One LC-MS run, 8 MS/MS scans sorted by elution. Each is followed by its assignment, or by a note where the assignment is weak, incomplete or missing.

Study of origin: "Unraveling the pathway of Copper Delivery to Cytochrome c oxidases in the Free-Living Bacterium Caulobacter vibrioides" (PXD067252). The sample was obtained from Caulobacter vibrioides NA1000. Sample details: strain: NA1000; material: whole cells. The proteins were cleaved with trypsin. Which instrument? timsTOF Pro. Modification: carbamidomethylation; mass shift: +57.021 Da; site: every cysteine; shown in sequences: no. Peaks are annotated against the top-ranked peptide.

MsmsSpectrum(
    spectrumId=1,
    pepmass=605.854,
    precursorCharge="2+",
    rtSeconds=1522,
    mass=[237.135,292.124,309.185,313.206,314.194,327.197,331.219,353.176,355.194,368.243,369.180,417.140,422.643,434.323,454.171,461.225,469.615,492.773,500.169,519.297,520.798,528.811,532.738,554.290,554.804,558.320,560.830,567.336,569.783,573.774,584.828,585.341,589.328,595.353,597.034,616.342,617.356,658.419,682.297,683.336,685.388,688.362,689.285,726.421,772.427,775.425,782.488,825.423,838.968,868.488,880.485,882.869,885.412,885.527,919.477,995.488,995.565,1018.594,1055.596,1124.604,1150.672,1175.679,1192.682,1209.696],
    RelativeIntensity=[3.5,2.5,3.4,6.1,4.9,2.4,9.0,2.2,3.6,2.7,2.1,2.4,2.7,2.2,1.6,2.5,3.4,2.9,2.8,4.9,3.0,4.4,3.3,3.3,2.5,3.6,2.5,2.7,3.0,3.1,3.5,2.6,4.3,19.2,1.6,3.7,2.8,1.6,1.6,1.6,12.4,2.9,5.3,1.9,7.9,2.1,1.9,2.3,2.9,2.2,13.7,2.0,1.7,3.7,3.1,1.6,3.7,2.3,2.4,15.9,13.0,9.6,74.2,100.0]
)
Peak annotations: 331.219 (y2 +RR) | 616.342 (y5 +LGD) | 595.353 (b5) | 880.485 (b8 +LGD) | 314.194 (y2-NH3) | 519.297 (y9-NH3 2+) | 237.135 (b2-NH3) | 1018.594 (b9-H2O)
Candidates:
- RPILDLGDRR, probability 60%

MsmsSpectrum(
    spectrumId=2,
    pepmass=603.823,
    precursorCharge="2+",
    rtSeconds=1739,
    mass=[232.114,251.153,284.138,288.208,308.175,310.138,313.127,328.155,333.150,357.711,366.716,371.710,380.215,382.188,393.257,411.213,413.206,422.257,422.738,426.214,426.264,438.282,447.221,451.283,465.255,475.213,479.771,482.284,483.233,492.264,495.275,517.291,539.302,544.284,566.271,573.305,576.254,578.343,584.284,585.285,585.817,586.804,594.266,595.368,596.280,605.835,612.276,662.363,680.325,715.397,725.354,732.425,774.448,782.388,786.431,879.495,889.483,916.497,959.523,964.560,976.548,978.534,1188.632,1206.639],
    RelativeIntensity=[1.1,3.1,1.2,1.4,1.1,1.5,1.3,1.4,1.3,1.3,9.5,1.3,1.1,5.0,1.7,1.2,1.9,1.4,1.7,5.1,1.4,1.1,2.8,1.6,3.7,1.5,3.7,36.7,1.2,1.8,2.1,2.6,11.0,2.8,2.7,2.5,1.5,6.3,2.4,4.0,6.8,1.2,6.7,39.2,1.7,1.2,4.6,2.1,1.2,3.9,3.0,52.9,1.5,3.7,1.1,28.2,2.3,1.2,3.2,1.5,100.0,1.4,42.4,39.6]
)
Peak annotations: 288.208 (y2 +LR) | 482.284 (y4 +GH) | 595.368 (y5 +L) | 732.425 (y6 +H) | 366.716 (y6 2+) | 879.495 (y7 +F) | 976.548 (y8 +P) | 539.302 (y9 2+ +T) | 328.155 (b3 +ETP) | 475.213 (b4 +F) | 612.276 (b5 +H) | 725.354 (b6 +L) | 782.388 (b7 +G) | 465.255 (y4-NH3) | 578.343 (y5-NH3) | 715.397 (y6-NH3) | 959.523 (y8-NH3) | 310.138 (b3-H2O) | 594.266 (b5-H2O) | 447.221 (a4) | 584.284 (a5) | 1206.639 (precursor) | 382.188 (int PFH) | 483.233 (int TPFH) | 495.275 (int PFHL)
Candidates:
- ETPFHLGHLR, probability 99%
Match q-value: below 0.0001

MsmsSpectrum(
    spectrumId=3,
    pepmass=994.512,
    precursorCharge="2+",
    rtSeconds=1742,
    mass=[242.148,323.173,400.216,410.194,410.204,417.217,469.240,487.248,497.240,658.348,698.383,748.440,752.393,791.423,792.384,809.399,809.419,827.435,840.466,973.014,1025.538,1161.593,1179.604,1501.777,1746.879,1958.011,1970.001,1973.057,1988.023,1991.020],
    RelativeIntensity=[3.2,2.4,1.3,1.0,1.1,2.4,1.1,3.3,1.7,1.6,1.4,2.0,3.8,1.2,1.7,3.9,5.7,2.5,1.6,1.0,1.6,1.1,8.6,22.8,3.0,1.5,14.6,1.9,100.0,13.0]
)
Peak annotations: 417.217 (y4) | 827.435 (y8) | 1025.538 (y10 +PT) | 1179.604 (y12 +PG) | 1501.777 (y15 +PPQ) | 1746.879 (y18 +ASS) | 242.148 (b2 +QL) | 400.216 (b4 +AS) | 487.248 (b5 +S) | 809.419 (b8 +PPQ) | 1161.593 (b12) | 469.240 (b5-H2O) | 792.384 (b8-NH3) | 1988.023 (precursor) | 323.173 (int PPQ) | 410.204 (int SPPQ)
Candidates:
- QLASSPPQPGPTPALEQGGR, probability 90%
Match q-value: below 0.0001

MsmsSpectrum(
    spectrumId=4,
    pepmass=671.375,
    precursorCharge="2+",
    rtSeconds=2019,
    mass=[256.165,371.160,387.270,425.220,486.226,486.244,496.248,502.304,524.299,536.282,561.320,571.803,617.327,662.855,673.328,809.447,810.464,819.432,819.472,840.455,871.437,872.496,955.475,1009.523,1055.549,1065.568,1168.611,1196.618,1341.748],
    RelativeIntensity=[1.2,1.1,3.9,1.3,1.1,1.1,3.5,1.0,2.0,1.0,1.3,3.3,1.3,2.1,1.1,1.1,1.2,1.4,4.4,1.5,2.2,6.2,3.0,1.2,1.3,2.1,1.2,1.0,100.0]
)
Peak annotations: 387.270 (y3 +VLR) | 502.304 (y4 +D) | 617.327 (y5 +D) | 872.496 (y7 +VR) | 256.165 (b3 +GVV) | 840.455 (b8) | 955.475 (b9 +D) | 1168.611 (y10-NH3) | 662.855 (precursor-NH3 2+) | 1341.748 (precursor)
Candidates:
- GVVVDVRDDVLR, probability 90%
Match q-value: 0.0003
Probably mixed in: TVADHPVVVFMK, 2+, precursor 671.86. Ions: 425.220 (y3) | 819.432 (b8) | 819.472 (y7) | 1065.568 (b10)

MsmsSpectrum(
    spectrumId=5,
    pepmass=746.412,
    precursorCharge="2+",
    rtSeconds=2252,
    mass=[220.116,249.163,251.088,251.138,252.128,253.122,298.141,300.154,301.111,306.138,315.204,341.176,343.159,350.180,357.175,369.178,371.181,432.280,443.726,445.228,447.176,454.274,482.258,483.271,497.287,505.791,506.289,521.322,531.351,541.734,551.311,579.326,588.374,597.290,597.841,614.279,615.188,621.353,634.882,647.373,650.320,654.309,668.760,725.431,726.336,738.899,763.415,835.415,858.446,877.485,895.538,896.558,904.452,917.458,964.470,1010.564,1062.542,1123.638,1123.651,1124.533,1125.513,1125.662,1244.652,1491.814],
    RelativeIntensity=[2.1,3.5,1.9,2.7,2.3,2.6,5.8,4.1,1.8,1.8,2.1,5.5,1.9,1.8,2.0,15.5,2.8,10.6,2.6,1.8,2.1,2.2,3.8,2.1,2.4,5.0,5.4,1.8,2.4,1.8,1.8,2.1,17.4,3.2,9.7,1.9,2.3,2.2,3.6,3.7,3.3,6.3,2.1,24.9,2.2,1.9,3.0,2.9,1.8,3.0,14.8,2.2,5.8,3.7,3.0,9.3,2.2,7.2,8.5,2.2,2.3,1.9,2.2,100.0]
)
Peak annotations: 432.280 (y4) | 588.374 (y5 +R) | 597.841 (y10 2+) | 298.141 (b3 +EPA) | 904.452 (b8) | 1491.814 (precursor)
Candidates:
- EPAFMRATRATLK, probability 90%
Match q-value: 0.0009

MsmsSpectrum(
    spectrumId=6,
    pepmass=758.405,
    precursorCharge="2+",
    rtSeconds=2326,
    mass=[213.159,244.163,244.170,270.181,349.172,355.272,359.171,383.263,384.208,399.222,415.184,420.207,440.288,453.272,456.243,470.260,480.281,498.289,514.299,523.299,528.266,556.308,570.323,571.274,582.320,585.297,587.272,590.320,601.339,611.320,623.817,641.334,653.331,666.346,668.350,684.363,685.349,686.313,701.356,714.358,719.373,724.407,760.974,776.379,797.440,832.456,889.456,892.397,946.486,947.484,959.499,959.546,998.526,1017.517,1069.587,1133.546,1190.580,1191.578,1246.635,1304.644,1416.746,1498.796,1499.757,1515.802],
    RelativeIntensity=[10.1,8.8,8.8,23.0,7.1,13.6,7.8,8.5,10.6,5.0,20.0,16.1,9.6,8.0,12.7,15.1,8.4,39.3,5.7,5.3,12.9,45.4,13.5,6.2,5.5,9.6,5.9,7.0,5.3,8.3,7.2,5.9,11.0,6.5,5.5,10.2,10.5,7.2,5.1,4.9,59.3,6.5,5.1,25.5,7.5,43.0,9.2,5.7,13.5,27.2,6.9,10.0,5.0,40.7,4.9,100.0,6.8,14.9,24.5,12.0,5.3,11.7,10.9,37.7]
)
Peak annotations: 244.163 (y2 +PK) | 556.308 (y6) | 719.373 (y7 +Y) | 832.456 (y8 +I) | 947.484 (y9 +D) | 1133.546 (y11 +DA) | 1246.635 (y12 +L) | 623.817 (y12 2+) | 1416.746 (y14 +GL) | 270.181 (b3 +VGL) | 383.263 (b4 +L) | 498.289 (b5 +D) | 684.363 (b7 +AD) | 797.440 (b8 +I) | 1017.517 (b10 +YG) | 701.356 (y7-H2O) | 480.281 (b5-H2O) | 666.346 (b7-H2O) | 355.272 (a4) | 1515.802 (precursor) | 399.222 (int GLLD) | 415.184 (int LDAD)
Candidates:
- VGLLDADIYGPSAPK, probability 99%
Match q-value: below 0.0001
Probably mixed in: IVLNMGIGEAVADSK, 2+, precursor 758.91. Ions: 213.159 (b2) | 349.172 (y3) | 420.207 (y4) | 440.288 (b4) | 776.379 (y8) | 889.456 (y9) | 946.486 (y10) | 998.526 (b10) | 1304.644 (y13)

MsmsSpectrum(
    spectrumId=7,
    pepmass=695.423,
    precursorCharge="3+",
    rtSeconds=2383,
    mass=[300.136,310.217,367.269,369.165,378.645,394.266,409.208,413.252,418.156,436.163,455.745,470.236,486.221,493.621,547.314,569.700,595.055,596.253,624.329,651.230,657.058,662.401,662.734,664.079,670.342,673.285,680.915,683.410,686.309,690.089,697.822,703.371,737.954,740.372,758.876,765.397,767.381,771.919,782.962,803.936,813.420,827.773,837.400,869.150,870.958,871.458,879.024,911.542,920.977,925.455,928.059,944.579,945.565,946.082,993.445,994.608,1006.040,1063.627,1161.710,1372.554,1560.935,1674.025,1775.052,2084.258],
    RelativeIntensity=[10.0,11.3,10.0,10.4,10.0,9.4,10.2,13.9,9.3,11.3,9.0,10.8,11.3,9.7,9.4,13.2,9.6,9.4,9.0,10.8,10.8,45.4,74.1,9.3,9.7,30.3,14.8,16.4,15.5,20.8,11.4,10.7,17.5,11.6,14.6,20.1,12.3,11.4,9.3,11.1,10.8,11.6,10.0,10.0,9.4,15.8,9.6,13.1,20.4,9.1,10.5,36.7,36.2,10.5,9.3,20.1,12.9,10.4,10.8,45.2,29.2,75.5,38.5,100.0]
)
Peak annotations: 1063.627 (y9) | 680.915 (y12 2+ +LSP) | 1560.935 (y14 +SL) | 1674.025 (y15 +L) | 1775.052 (y16 +T) | 944.579 (y17 2+ +L) | 310.217 (b3 +VPL) | 879.024 (y16-H2O 2+)
Candidates:
- VPLTLSLLSPAHRPIQITK, probability 90%
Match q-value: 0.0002

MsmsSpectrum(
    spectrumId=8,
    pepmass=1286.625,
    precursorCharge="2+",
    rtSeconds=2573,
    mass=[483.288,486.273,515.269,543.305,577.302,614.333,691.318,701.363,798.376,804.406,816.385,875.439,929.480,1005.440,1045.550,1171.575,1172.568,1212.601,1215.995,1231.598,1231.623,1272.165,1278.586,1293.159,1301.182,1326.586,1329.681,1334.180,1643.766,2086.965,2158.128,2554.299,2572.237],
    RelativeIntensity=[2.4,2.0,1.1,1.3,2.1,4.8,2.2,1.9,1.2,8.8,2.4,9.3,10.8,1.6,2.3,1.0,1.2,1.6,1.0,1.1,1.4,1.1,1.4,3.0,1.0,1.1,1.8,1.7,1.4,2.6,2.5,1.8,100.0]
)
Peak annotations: 691.318 (y5) | 804.406 (y6 +L) | 875.439 (y7 +A) | 1045.550 (y9 +AV) | 1231.598 (y11 +AD) | 1643.766 (y15) | 2086.965 (y20) | 1171.575 (y23 2+ +AAL) | 486.273 (b5) | 543.305 (b6 +G) | 614.333 (b7 +A) | 701.363 (b8 +S) | 816.385 (b9 +D) | 929.480 (b10 +L) | 1212.601 (b13 +PDA) | 798.376 (b9-H2O) | 2572.237 (precursor)
Candidates:
- MVAALGASDLPDAEADAVALDCLQR, probability 99%
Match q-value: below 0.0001